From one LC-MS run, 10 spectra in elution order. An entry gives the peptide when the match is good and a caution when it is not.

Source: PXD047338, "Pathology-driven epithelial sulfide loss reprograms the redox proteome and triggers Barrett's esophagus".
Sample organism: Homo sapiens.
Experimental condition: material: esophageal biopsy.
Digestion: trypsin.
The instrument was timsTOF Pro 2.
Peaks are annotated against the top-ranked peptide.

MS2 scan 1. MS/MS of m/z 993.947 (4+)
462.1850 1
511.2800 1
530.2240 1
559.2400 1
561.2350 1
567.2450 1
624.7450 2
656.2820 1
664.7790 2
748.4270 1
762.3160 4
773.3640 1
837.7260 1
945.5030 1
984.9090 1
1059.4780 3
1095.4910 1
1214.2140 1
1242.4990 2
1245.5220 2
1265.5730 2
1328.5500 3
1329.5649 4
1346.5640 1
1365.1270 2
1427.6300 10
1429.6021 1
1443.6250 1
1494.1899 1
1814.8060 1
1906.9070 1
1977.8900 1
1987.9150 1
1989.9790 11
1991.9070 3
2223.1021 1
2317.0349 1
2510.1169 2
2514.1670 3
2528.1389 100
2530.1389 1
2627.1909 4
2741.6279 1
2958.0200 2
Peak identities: none
ID: no peptide assigned

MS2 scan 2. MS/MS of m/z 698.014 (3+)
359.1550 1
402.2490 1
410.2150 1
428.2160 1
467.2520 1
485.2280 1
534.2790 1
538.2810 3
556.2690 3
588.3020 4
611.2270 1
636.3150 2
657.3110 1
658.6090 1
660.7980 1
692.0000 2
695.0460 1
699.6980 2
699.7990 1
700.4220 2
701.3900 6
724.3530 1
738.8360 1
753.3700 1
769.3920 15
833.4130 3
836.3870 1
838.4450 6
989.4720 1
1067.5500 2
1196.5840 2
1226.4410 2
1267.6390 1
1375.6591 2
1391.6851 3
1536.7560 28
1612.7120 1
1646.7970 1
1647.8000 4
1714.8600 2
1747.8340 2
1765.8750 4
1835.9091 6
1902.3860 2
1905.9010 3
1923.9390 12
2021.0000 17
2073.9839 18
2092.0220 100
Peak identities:
ion	m/z
y3 +QVR	402.2490
y5 +AD	588.3020
y6 +I	701.3900
y7 +H	838.4450
y9 +TQ	1067.5500
y9^2+	534.2790
y10 +E	1196.5840
y11 +A	1267.6390
y14 +PAT	1536.7560
y16 +TQ	1765.8750
y18 +SA	1923.9390
y19 +P	2021.0000
b5	428.2160
b6 +Q	556.2690
b8 +PA	724.3530
y15-H2O	1646.7970
y15-NH3	1647.8000
y16-H2O	1747.8340
y18-H2O	1905.9010
precursor-H2O^3+	692.0000
precursor	2092.0220
int ETQ	359.1550
ID: APSATQPATAETQHIADQVR
Assignment confidence: confident
Could also be: none found
Bond coverage: 13 of 19; Protein: Cystatin-B (CSTB, P04080); Position in protein: 5-24; Specificity: one end was not made by the enzyme; Stretches of unproven order: S3-A4, P7-A8, T12-Q13, A16-D17, Q18-R20

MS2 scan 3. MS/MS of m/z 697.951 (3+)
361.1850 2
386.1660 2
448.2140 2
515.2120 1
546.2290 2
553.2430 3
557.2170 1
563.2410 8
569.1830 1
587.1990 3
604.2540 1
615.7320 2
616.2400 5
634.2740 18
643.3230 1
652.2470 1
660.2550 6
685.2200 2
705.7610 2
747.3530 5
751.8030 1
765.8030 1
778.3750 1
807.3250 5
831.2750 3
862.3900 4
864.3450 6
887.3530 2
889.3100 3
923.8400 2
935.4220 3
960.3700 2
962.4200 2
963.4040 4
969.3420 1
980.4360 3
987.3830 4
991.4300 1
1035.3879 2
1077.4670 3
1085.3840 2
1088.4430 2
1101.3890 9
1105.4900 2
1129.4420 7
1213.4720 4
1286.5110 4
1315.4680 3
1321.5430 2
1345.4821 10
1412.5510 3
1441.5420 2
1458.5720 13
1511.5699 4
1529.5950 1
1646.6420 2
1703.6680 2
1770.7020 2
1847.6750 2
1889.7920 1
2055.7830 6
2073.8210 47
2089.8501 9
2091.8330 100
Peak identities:
ion	m/z
y3 +DAR	361.1850
y4 +S	448.2140
y5 +D	563.2410
y6 +A	634.2740
y7 +L	747.3530
y8 +D	862.3900
y9 +E	991.4300
y10 +N	1105.4900
y10^2+	553.2430
b5	569.1830
b7 +DF	831.2750
b9 +GV	987.3830
b11^2+ +NE	615.7320
b12 +D	1345.4821
b13 +L	1458.5720
b14 +A	1529.5950
b17^2+ +DSD	923.8400
y10-NH3	1088.4430
b13-NH3	1441.5420
b14-H2O	1511.5699
precursor	2091.8330
ID: GDRSEDFGVNEDLADSDAR, carrying an aluminium ion in place of three protons (+23.958 Da) at an undetermined site
Assignment confidence: probable
Could also be: none found
Protein: Annexin A1 (ANXA1, P04083); Position in protein: 186-204

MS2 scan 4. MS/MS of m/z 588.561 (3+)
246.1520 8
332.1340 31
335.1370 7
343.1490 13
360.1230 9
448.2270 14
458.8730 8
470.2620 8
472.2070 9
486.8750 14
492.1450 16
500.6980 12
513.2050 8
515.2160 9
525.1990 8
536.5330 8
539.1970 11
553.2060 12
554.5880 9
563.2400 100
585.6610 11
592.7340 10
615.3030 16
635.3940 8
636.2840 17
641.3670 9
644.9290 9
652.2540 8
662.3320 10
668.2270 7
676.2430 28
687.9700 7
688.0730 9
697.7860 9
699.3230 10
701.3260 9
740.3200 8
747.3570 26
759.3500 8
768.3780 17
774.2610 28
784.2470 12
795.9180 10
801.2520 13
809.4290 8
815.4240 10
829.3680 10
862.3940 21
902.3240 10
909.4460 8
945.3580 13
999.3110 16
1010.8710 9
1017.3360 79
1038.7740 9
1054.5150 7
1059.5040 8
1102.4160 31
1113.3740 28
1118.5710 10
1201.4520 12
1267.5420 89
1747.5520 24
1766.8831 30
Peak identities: none
ID: unknown

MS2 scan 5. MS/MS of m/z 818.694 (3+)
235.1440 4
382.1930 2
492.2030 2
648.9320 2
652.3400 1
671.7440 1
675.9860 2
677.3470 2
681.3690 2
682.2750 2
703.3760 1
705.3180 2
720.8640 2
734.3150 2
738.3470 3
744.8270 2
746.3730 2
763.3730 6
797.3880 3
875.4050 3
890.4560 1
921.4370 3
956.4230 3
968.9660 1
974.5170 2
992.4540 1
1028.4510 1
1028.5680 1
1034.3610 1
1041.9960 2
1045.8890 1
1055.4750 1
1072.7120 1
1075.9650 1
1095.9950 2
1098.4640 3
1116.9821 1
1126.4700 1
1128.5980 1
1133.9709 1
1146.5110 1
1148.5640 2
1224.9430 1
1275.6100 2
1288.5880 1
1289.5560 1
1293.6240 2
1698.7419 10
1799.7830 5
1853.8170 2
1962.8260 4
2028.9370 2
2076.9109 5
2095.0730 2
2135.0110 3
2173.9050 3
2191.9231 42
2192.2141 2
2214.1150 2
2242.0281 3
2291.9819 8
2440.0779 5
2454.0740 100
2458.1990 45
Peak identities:
ion	m/z
y6	763.3730
y6^2+	382.1930
y8 +SA	921.4370
y15	1698.7419
y16 +T	1799.7830
y17 +Y	1962.8260
y18 +N	2076.9109
y19 +N[+0.9840]	2191.9231
b4	492.2030
y19-H2O	2173.9050
a2	235.1440
ID: YVN[+0.9840]NYTNSFGGEWSAPDTM[+15.9949]KR
Assignment confidence: unlikely
Could also be: YVNN[+0.9840]YTNSFGGEWSAPDTM[+15.9949]KR [unlikely]; YVNNYTNSFGGEWSAPDTM[+15.9949]KR picked at isotope +1 [unlikely]; YVN[+0.9840]NYTNSFGGEWSAP[+15.9949]DTMKR [unlikely]

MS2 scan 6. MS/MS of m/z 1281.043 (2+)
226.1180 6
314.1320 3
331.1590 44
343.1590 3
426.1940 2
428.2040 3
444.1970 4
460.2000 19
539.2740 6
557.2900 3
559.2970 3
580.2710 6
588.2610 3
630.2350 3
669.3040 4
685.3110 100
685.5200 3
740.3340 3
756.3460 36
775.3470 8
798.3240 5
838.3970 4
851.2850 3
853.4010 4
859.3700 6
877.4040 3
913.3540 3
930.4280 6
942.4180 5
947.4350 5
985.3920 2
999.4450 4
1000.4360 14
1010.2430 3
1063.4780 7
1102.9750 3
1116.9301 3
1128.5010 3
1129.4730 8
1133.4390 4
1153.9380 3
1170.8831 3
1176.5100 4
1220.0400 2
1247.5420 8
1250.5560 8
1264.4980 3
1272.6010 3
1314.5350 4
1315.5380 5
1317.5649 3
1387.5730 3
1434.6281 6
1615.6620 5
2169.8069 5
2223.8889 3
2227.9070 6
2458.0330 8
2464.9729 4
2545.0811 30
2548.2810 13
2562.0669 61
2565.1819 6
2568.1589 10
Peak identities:
ion	m/z
y3 +PQS	331.1590
y4 +E	460.2000
y5 +Q	588.2610
y6 +P	685.3110
y7 +A	756.3460
y9 +GE	942.4180
y13	1314.5350
b3 +DNL	343.1590
b5 +TL	557.2900
b8 +W[+31.9898]TA	947.4350
b10 +DN	1176.5100
b11 +A	1247.5420
y3-NH3	314.1320
b4-H2O	426.1940
b5-H2O	539.2740
b7-NH3	859.3700
int PQ	226.1180
int PQEPQ	580.2710
y13 isotope	1315.5380
ID: DNLTLW[+31.9898]TADNAGEEGGEAPQEPQS
Assignment confidence: probable
Could also be: none found
Bond coverage: 11 of 23; Protein: 14-3-3 protein sigma (SFN, P31947); Position in protein: 225-248; Stretches of unproven order: D1-L3, T4-L5, W6-A8, D9-N10, G12-G15, G16-E17, P22-S24

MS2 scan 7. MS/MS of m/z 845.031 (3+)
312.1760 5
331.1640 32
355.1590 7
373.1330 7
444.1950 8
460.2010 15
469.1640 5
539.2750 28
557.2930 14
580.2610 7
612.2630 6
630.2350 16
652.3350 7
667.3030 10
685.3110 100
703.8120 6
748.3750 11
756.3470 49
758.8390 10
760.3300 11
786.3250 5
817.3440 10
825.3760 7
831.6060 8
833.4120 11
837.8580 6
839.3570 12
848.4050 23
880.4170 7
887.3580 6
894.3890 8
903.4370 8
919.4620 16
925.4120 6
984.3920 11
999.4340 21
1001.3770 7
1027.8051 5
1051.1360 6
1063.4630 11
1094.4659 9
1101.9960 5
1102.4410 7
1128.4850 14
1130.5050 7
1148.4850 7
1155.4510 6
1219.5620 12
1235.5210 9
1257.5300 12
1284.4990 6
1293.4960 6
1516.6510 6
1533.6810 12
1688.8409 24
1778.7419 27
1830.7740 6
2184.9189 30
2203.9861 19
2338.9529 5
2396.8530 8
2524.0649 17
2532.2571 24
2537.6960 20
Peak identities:
ion	m/z
y3 +PQS	331.1640
y4 +E	460.2010
y6 +PQ	685.3110
y7 +A	756.3470
y10 +GGE	999.4340
y11 +E	1128.4850
y12 +E	1257.5300
b5	557.2930
b7 +W[+3.9949]T	848.4050
b8 +A	919.4620
b11 +DNA	1219.5620
y6-H2O	667.3030
b5-H2O	539.2750
b10-H2O	1130.5050
b14-H2O	1516.6510
b18-H2O	1830.7740
b21-H2O	2184.9189
precursor-NH3^3+	839.3570
int PQE	355.1590
int GEEG	373.1330
ID: DNLTLW[+3.9949]TADNAGEEGGEAPQEPQS
Assignment confidence: possible
Could also be: none found

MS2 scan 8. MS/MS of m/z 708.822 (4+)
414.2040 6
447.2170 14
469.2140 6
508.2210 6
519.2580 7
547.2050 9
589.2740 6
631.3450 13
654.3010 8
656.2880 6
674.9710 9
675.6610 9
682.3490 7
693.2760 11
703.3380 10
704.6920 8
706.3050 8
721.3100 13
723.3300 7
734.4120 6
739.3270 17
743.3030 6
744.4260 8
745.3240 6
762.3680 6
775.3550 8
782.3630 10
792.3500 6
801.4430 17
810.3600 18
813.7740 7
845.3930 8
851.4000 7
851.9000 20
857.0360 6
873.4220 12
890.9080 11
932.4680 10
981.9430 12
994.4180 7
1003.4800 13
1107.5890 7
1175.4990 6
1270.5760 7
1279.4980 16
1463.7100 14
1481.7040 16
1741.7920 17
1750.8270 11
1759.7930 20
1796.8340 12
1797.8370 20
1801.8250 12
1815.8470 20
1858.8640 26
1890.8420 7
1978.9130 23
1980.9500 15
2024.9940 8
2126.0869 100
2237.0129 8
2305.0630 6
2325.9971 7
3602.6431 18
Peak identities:
ion	m/z
y4	447.2170
y6 +LA	631.3450
y7 +L	744.4260
y8 +G	801.4430
y18^2+	873.4220
b8	739.3270
b9 +A	810.3600
b8-H2O	721.3100
b9-H2O	792.3500
ID: FVSSSSSGAYGGGYGGVLTASDGLLAGNEK with an aluminium ion in place of three protons (+23.958 Da); the site is not settled
Assignment confidence: possible
Could also be: none found

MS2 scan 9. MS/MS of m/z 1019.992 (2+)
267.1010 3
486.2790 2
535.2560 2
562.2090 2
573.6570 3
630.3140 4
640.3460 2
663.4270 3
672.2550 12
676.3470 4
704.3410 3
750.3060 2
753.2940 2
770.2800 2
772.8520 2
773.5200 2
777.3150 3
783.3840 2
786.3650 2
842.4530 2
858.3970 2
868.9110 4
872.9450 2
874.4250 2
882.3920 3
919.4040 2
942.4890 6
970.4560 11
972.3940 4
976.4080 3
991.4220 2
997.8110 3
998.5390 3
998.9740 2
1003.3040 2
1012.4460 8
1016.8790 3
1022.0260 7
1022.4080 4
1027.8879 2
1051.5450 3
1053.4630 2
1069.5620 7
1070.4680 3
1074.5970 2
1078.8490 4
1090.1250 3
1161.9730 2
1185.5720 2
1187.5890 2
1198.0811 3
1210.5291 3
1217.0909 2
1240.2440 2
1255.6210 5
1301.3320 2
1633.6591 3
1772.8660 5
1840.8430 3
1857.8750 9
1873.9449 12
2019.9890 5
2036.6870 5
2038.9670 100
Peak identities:
ion	m/z
y2 +TM[+15.9949]	267.1010
y5 +M[+31.9898]EL	672.2550
b10	1069.5620
b16	1772.8660
b17 +T	1873.9449
y16-NH3^2+	919.4040
b10-H2O	1051.5450
precursor	2038.9670
ID: ALKNNSNDIVNAIM[+31.9898]ELTM[+15.9949]
Assignment confidence: unlikely
Could also be: none found

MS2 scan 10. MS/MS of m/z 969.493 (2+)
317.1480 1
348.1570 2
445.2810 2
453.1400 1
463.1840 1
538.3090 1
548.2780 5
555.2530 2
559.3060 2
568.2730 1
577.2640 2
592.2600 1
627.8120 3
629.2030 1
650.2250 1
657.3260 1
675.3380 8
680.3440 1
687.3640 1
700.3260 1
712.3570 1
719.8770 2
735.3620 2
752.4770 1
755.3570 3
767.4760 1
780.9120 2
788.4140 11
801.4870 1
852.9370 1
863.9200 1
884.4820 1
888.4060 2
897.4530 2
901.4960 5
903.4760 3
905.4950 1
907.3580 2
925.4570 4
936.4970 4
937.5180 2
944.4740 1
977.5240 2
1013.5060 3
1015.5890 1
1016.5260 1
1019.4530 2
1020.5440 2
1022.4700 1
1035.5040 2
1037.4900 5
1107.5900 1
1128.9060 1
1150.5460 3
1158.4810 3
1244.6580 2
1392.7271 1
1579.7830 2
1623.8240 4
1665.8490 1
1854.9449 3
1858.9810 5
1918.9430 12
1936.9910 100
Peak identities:
ion	m/z
y4	445.2810
y9	1037.4900
y10 +L	1150.5460
b4	463.1840
b6 +IV	675.3380
b7 +L	788.4140
b8 +L	901.4960
y16-NH3^2+	903.4760
b6-H2O	657.3260
ID: DLSM[+15.9949]IVLLPNEIDGLQK with an aluminium ion in place of three protons (+23.958 Da) (unlocalised)
Assignment confidence: possible
Could also be: none found